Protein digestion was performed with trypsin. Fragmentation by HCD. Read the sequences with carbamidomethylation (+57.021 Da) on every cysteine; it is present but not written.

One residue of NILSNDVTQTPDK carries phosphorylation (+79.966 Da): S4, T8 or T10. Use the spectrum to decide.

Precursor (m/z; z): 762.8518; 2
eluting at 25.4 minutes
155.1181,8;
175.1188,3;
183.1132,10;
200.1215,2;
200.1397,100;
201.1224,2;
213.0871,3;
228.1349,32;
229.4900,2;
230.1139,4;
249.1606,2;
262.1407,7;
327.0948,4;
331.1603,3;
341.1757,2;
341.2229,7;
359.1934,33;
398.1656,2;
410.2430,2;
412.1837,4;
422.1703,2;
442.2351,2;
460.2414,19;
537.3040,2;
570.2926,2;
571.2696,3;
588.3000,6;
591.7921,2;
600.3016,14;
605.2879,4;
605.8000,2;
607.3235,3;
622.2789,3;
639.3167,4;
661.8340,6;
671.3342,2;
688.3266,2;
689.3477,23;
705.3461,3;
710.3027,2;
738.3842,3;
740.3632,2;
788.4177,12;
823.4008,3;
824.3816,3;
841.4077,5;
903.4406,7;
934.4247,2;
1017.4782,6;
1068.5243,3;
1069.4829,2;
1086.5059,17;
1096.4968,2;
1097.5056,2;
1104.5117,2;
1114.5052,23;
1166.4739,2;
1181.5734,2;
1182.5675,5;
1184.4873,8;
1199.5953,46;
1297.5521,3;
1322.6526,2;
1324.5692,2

The modification lies on S4, hence NILS[+79.9663]NDVTQTPDK. Modification at S4 explains y6 at 689.3477, y7 at 788.4177 and y8 at 903.4406; modification at T8 does not. Evidence: y4 at 460.2414, y6 at 689.3477 and y7 at 788.4177. Fits S4. Does not fit T10.

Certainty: firm
Marked peaks: 183.1132 internal-VT-H2O; 200.1397 a2; 201.1224 internal-VT; 213.0871 internal-PD; 228.1349 b2; 230.1139 internal-TQ; 262.1407 y2; 331.1603 internal-TQT; 341.2229 b3; 359.1934 y3; 410.2430 b4-H3PO4; 442.2351 y4-H2O; 460.2414 y4; 570.2926 y5-H2O; 571.2696 y5-NH3; 588.3000 y5; 600.3016 y11-H3PO4²⁺; 639.3167 b6-H3PO4; 671.3342 y6-H2O; 689.3477 y6; 738.3842 b7-H3PO4; 788.4177 y7; 903.4406 y8; 1017.4782 y9; 1086.5059 y10-H3PO4; 1166.4739 y10-H2O; 1184.4873 y10; 1199.5953 y11-H3PO4